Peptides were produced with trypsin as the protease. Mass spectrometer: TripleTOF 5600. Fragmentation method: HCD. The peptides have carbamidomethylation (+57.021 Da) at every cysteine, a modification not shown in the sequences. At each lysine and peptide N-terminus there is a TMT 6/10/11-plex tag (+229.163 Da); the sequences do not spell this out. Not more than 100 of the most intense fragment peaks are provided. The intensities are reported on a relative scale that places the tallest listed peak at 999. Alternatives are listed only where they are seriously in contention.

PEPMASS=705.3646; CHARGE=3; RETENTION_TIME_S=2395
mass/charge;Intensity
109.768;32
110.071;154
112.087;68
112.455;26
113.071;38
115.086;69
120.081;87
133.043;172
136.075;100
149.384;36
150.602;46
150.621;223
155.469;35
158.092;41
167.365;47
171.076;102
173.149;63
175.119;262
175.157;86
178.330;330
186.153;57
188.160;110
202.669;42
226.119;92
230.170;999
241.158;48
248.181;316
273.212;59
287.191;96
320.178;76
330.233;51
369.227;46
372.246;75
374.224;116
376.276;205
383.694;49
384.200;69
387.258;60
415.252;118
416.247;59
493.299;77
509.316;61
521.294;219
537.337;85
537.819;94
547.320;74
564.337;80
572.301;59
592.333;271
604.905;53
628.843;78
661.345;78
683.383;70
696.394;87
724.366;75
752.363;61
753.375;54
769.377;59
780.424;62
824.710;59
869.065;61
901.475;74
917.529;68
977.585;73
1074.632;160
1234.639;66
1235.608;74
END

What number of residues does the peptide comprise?
Residue count: 14.

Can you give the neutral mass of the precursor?
Neutral mass = 3 × (m/z − 1.00728) = 2113.072 Da.

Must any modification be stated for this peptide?
Negative.

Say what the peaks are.
y_1 +R (175.119) | y_6 (977.585) | y_7 +P (1074.632) | y_7^2 (537.819) | b_1 +G (287.191) | b_2 +S (374.224) | b_3 +F (521.294) | b_4 +A (592.333) | b_5 +C (752.363) | y_1-NH3 (158.092) | y_10-NH3^2 (753.375) | a_3 (493.299) | a_4 (564.337) | a_5 (724.366) | imm(R-NH3) (112.087) | imm(F) (120.081) | imm(C(cam)) (133.043) | imm(Y) (136.075) | tag ion (230.170)

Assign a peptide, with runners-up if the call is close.
GSFACQCPPGYQKR (99%)